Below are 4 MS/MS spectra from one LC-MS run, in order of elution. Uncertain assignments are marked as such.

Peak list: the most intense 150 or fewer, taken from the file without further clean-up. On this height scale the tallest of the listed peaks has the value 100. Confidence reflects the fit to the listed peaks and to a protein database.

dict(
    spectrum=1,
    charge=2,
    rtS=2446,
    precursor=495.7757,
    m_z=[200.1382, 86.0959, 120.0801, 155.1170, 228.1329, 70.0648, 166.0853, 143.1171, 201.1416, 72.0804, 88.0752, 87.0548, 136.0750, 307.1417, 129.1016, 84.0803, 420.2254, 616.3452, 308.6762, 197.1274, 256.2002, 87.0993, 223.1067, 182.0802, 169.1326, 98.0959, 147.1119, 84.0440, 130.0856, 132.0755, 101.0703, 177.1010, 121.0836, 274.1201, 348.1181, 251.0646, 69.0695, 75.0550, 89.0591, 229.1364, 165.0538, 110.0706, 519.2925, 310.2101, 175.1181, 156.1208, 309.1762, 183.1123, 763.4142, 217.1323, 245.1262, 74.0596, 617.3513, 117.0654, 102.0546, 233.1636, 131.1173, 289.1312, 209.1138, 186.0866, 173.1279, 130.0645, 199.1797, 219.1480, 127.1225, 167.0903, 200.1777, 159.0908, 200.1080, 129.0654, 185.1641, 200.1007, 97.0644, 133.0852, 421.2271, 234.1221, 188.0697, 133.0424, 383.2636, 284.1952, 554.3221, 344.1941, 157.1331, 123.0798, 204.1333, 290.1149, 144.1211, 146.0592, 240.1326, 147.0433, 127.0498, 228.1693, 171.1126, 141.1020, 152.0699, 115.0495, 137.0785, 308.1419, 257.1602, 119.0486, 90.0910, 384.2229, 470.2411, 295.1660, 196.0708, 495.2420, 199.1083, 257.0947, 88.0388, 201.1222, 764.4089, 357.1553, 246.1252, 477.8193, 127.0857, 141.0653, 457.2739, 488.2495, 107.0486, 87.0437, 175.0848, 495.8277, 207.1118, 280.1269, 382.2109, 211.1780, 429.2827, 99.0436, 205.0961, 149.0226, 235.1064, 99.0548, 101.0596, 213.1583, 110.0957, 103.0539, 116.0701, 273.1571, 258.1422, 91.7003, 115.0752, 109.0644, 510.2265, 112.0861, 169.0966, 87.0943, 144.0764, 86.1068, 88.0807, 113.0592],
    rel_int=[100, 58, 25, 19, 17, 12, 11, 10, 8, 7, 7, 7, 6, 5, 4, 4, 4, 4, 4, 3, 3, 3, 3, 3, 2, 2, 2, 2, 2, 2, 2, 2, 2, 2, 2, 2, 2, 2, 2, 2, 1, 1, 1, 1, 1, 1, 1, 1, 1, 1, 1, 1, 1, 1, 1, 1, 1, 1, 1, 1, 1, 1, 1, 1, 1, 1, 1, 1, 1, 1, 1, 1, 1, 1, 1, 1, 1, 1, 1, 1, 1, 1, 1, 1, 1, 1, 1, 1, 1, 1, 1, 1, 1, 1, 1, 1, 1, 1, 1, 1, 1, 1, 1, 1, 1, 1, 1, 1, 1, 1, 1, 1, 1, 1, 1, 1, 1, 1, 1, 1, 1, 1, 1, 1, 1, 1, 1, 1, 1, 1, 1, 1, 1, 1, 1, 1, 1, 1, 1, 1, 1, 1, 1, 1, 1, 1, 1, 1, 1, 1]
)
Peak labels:
70.0648: P immonium
72.0804: V immonium
84.0803: K-NH3 immonium
86.0959: L/I immonium
87.0548: a1
115.0495: b1
120.0801: F immonium
121.0836: F immonium isotope
129.1016: y1-H2O
130.0856: y1-NH3
133.0424: C(cam) immonium
147.1119: y1
169.1326: internal-PV-CO
185.1641: internal-VL-CO
197.1274: internal-PV
200.1382: a2
201.1416: a2 isotope
213.1583: internal-VL
217.1323: internal-FP-CO
228.1329: b2
229.1364: b2 isotope
245.1262: internal-FP
246.1252: internal-LC[Carbamidomethyl]-CO
274.1201: internal-LC[Carbamidomethyl]
289.1312: y2-H2O
290.1149: y2-NH3
307.1417: y2
308.1419: y2 isotope
308.6762: y5++
309.1762: y5++ isotope
310.2101: internal-PVL
344.1941: internal-FPV
382.2109: y6++
420.2254: y3
421.2271: y3 isotope
470.2411: internal-PVLC[Carbamidomethyl]
519.2925: y4
616.3452: y5
617.3513: y5 isotope
763.4142: y6
Possible sequences: {"[Carbamidomethyl]-GIFPVLC[Carbamidomethyl]K": "more likely than not, 70%", "none of these": "less likely, 30%"}

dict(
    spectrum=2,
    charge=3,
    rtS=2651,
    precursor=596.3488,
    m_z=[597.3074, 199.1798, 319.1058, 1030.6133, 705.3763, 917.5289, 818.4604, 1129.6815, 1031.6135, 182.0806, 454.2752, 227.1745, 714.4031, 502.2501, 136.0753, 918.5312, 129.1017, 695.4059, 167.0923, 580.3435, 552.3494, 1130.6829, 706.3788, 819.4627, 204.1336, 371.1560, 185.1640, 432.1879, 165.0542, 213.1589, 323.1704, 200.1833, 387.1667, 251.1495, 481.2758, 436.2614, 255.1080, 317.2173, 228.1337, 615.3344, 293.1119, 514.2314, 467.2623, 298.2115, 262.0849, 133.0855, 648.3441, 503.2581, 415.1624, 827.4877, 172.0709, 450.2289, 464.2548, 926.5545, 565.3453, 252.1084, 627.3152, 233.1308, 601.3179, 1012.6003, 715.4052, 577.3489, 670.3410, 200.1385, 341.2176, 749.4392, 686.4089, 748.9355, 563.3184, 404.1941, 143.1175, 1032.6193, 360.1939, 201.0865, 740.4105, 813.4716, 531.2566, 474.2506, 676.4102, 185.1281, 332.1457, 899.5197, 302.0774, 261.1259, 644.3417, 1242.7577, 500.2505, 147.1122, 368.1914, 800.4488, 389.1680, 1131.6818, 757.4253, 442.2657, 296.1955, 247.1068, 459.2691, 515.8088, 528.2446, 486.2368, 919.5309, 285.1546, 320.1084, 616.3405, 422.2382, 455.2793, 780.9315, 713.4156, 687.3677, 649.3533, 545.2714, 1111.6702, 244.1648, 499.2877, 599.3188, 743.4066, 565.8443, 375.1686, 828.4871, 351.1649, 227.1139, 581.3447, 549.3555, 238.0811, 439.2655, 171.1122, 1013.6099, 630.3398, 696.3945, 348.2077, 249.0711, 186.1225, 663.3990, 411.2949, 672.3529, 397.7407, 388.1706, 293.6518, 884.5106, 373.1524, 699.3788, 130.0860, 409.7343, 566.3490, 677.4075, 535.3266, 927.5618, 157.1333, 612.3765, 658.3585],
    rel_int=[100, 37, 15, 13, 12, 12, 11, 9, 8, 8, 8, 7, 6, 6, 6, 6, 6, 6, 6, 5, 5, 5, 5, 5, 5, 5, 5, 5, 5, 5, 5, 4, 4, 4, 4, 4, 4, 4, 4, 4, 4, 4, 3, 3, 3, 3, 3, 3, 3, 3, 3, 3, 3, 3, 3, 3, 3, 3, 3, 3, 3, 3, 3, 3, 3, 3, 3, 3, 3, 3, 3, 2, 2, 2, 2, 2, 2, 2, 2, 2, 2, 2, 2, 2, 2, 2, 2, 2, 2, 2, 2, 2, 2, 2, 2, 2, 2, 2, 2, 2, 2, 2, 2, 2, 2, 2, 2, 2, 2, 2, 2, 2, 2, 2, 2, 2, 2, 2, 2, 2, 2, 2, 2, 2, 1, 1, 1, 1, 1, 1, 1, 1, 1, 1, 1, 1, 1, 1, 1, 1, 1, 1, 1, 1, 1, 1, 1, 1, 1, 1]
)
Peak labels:
129.1017: y1-H2O
130.0860: y1-NH3
147.1122: y1
186.1225: y2-H2O
199.1798: a2
200.1833: a2 isotope
204.1336: y2
227.1745: b2
285.1546: internal-LGN
317.2173: y3
319.1058: internal-GNM[Oxidation]
320.1084: internal-GNM[Oxidation] isotope
360.1939: internal-M[Oxidation]IV
375.1686: internal-NM[Oxidation]I
389.1680: internal-GH[Carbamidomethyl]H
409.7343: y7++
432.1879: internal-LGNM[Oxidation]
454.2752: y4
455.2793: y4 isotope
459.2691: y8++
481.2758: b5-CH4SO
502.2501: internal-LGH[Carbamidomethyl]H
503.2581: internal-LGH[Carbamidomethyl]H isotope
515.8088: y9++
528.2446: b5-NH3
545.2714: b5
565.3453: y10++
565.8443: y10++ isotope
566.3490: y10++ 2nd isotope
658.3585: b6
663.3990: y12-CH4SO++
695.4059: y12++
705.3763: y6
706.3788: y6 isotope
748.9355: y14-CH4SO++
749.4392: y14-CH4SO++ isotope
757.4253: b7
780.9315: y14++
818.4604: y7
819.4627: y7 isotope
917.5289: y8
918.5312: y8 isotope
919.5309: y8 2nd isotope
1030.6133: y9
1031.6135: y9 isotope
1032.6193: y9 2nd isotope
1129.6815: y10
1130.6829: y10 isotope
1131.6818: y10 2nd isotope
1242.7577: y11
Possible sequences: {"LLGNM[Oxidation]IVIVLGH[Carbamidomethyl]HLGK": "more likely than not, 70%", "none of these": "less likely, 30%"}

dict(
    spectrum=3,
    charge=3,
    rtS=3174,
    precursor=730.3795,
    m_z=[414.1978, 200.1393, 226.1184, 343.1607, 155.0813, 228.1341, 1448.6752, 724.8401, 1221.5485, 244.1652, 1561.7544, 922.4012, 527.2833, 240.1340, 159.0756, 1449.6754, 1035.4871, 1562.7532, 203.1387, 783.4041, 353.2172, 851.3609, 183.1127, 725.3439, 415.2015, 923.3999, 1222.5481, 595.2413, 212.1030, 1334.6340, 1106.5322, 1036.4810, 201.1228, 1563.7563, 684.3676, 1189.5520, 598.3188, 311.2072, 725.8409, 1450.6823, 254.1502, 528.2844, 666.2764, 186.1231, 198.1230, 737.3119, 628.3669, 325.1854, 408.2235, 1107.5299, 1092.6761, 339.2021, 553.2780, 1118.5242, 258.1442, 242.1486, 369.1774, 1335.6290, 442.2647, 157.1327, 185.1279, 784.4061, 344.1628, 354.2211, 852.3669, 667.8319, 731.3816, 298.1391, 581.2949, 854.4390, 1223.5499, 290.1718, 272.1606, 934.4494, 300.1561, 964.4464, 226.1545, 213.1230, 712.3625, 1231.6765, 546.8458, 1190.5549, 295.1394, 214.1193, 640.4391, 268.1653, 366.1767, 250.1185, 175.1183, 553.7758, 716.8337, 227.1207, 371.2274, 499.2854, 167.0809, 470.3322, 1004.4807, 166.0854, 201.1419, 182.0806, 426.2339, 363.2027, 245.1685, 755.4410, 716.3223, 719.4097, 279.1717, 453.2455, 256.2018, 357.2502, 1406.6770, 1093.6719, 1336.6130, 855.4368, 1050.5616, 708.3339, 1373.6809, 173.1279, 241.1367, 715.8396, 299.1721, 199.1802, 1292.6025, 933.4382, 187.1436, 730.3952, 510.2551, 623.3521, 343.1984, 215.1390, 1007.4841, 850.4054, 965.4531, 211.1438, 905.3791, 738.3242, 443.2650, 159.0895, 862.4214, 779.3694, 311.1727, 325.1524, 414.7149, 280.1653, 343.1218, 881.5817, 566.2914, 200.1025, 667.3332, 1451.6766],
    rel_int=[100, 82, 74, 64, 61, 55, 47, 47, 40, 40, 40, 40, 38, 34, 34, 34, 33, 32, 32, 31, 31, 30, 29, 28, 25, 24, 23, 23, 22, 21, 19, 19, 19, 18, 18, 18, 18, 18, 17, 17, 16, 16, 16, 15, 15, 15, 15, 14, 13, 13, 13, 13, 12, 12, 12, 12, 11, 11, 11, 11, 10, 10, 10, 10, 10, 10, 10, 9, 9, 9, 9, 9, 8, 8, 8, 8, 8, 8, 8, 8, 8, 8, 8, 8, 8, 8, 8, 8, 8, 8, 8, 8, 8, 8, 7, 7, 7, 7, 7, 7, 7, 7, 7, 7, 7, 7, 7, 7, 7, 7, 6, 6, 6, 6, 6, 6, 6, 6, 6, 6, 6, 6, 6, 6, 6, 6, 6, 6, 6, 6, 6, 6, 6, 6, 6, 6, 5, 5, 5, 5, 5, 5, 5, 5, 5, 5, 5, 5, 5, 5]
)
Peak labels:
157.1327: a2
175.1183: y1
185.1279: b2
244.1652: a3
245.1685: a3 isotope
254.1502: b3-H2O
272.1606: b3
325.1854: b4-H2O
343.1984: b4
442.2647: b5
443.2650: b5 isotope
628.3669: b7
715.8396: y12-H2O++
716.3223: y12-NH3++
724.8401: y12++
725.3439: y12++ isotope
725.8409: y12++ 2nd isotope
1050.5616: y19-H2O++
1189.5520: y9
1190.5549: y9 isotope
1448.6752: y12
1449.6754: y12 isotope
1450.6823: y12 2nd isotope
1451.6766: y12 3rd isotope
1561.7544: y13
1562.7532: y13 isotope
1563.7563: y13 2nd isotope
Possible sequences: {"ALSAVSVLTSALEELEE[Carbamidomethyl]SQR": "less likely, 10%", "ALSAVSVLTSALEELE[Carbamidomethyl]ESQR": "less likely, 10%", "ALSAVSVLTSALEE[Carbamidomethyl]LEESQR": "less likely, 10%", "ALSAVSVLTSALE[Carbamidomethyl]ELEESQR": "less likely, 10%", "none of these": "about even, 60%"}
Same sequence; the site is what is uncertain.

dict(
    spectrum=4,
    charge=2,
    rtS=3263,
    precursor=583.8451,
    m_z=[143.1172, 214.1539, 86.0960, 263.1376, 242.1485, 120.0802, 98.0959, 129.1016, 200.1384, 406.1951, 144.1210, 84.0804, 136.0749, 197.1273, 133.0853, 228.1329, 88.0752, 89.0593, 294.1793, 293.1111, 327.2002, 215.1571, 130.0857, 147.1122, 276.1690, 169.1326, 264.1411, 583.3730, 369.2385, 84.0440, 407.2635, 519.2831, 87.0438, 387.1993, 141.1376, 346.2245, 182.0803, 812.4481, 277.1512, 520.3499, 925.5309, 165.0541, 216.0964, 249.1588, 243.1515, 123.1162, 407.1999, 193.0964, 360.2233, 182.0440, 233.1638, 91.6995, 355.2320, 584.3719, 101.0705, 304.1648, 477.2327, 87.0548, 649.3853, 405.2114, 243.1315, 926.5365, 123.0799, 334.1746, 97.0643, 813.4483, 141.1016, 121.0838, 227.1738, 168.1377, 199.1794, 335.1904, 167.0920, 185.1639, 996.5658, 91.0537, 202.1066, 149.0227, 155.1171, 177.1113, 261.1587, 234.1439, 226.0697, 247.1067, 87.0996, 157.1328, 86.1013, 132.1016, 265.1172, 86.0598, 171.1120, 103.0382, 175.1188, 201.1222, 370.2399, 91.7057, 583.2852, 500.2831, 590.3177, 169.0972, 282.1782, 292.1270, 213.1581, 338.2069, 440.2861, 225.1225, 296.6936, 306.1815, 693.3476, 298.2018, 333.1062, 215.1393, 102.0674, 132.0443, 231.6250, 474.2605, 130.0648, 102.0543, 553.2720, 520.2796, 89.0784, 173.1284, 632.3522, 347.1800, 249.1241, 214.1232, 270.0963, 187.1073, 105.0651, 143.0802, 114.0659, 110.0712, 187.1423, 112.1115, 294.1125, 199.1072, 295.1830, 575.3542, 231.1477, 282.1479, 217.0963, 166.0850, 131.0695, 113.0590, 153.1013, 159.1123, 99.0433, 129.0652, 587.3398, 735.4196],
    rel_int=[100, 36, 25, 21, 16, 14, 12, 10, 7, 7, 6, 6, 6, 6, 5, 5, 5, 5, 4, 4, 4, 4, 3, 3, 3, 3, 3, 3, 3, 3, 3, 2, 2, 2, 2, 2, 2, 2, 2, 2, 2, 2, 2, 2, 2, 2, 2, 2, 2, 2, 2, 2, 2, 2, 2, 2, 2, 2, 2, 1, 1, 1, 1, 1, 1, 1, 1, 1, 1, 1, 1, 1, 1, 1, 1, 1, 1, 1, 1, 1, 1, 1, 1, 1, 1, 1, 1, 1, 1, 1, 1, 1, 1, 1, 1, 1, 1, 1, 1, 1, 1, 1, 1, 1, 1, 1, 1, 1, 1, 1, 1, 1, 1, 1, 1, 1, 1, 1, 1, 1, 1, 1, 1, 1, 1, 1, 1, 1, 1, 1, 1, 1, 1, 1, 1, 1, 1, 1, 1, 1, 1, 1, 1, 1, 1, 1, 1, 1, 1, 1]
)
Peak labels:
84.0440: E-H2O immonium
84.0804: K-NH3 immonium
86.0960: L/I immonium
102.0543: E immonium
120.0802: F immonium
121.0838: F immonium isotope
129.1016: y1-H2O
130.0857: y1-NH3
136.0749: Y immonium
143.1172: a1
144.1210: a1 isotope
147.1122: y1
171.1120: b1
199.1794: internal-LL-CO
214.1539: a2
215.1393: internal-EL-CO
215.1571: a2 isotope
225.1225: internal-EL-H2O
227.1738: internal-LL
233.1638: internal-LF-CO
242.1485: b2
243.1315: internal-EL
243.1515: b2 isotope
261.1587: internal-LF
265.1172: internal-YE-CO
276.1690: y2-H2O
277.1512: y2-NH3
293.1111: internal-YE
294.1125: internal-YE isotope
294.1793: y2
295.1830: y2 isotope
355.2320: b3
406.1951: internal-IYE
407.1999: internal-IYE isotope
407.2635: y3
477.2327: internal-AIYE
500.2831: b4-H2O
520.3499: y4
632.3522: y5-NH3
649.3853: y5
812.4481: y6
813.4483: y6 isotope
925.5309: y7
926.5365: y7 isotope
996.5658: y8
Possible sequences: {"[Carbamidomethyl]-IAIYELLFK": "more likely than not, 75%", "none of these": "less likely, 25%"}

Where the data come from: Runs compare knockout and wild-type samples across two acquisition batches. The later batch pairs liver and lung samples from individual knockout and wild-type animals; the earlier batch splits samples into H and L groups. The proteins had been digested by trypsin. Ion dissociation was performed by HCD.